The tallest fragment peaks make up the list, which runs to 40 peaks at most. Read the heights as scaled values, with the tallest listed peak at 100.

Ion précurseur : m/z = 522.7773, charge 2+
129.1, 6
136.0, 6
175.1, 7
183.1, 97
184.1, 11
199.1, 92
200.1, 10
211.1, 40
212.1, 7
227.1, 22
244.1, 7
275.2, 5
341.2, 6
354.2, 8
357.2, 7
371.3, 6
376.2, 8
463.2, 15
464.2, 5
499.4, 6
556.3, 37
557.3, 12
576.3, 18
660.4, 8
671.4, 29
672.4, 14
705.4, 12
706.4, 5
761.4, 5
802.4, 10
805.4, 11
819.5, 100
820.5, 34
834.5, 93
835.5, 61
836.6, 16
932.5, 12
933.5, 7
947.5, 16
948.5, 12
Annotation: 175.1 y1 | 371.3 y3 | 499.4 y5 | 556.3 y6 | 671.4 y7 | 834.5 y8 | 947.5 y9 | 211.1 b2 | 354.2 y3-17 | 357.2 b3-17 | 183.1 a2 | 136.0 immonium Y | 557.3 y6 13C | 672.4 y7 13C | 835.5 y8 13C | 948.5 y9 13C
Peptide matches:
#1 PIYDGGAPVR [99%]
Modifications: none
Formula: C47H73N13O14
Theoretical neutral mass: 1043.5400 Da
Explained intensity: 51%
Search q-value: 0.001
Source protein: Titin (Ttn, A2ASS6)
Position in protein: 26815-26824
Residues whose order the peaks leave open: G6-A7, P8-V9

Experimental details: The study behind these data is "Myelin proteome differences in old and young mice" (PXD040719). Species sampled: Mus musculus. Enzyme used for proteolysis: trypsin. The instrument was Orbitrap Fusion Lumos, and the fragmentation method was HCD. MS2 resolution: low (0.5 m/z tolerance).